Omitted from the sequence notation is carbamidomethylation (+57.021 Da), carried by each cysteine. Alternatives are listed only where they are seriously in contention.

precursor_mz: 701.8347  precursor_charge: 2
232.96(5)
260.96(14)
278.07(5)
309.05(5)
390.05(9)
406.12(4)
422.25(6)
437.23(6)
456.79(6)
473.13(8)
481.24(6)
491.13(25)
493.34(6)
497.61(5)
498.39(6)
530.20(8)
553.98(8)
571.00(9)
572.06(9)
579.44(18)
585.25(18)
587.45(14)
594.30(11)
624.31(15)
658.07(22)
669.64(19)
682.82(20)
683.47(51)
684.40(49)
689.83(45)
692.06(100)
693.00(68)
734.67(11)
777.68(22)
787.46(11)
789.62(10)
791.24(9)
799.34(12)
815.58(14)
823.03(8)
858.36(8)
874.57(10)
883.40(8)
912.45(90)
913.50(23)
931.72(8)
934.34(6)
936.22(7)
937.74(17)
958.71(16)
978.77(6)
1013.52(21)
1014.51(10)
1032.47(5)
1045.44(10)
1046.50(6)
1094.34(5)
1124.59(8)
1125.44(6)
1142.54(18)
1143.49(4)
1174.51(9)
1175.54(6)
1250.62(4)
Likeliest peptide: MEETPTEYLQR(+6)
Reliability: firm, 99%
Monoisotopic mass: 1401.6542 Da
Matched intensity: 28%
Protein's organism: Homo sapiens
Neutral mass: 1401.655 Da
Fragment matches: 232.96 a2 | 260.96 b2 | 309.05 y2 | 390.05 b3 | 422.25 y3 | 456.79 y7^2 | 473.13 b4-18 | 491.13 b4 | 572.06 y9^2 | 585.25 y4 | 912.45 y7 | 913.50 y7 13C | 1013.52 y8 | 1014.51 y8 13C | 1094.34 b9 | 1124.59 y9-18 | 1142.54 y9 | 1143.49 y9 13C

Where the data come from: Sample origin: Homo sapiens. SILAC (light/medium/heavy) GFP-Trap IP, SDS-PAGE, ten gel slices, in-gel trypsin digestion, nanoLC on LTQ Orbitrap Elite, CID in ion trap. Sample conditions: strain: Flp-In T-REx 293; material: cells; time: 3 h induction. Protein digestion was performed with trypsin. Spectrometer: LTQ Orbitrap Elite. MS2 resolution: low (0.5 m/z tolerance).